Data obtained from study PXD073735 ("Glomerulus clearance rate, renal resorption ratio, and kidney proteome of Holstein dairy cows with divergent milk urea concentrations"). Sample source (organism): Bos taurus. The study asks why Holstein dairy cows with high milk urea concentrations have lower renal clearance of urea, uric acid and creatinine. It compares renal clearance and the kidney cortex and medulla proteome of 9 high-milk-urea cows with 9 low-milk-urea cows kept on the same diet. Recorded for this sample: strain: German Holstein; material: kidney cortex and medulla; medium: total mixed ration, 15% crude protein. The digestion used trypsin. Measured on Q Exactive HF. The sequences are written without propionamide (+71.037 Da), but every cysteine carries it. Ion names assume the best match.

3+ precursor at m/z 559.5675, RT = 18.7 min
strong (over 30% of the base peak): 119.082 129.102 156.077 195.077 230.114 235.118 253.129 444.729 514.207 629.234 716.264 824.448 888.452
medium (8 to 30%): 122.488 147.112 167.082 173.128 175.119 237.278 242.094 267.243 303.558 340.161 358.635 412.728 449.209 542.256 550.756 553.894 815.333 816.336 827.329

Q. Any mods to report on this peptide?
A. No modifications to list.

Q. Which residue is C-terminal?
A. Histidine, symbol H.

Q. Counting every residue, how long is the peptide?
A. Number of residues: 14.

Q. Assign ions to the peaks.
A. 156.077 [y1 +H] | 253.129 [y2 +P] | 340.161 [y3 +S] | 514.207 [y4 +C] | 629.234 [y5 +D] | 716.264 [y6 +S] | 358.635 [y6(2+)] | 815.333 [y7 +V] | 235.118 [y2-H2O] | 242.094 [b2-H2O] | 553.894 [prec-NH3(3+)]

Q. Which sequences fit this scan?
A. QMEKDETVSDCSPH (0.99)

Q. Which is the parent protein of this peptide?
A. F-actin-capping protein subunit beta (CAPZB, P79136), residues 225 to 238.

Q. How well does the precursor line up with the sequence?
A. From the calculated m/z, 559.5679, an error of -0.7 ppm follows.

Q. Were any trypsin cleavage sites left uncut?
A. Yes, 1: after K4.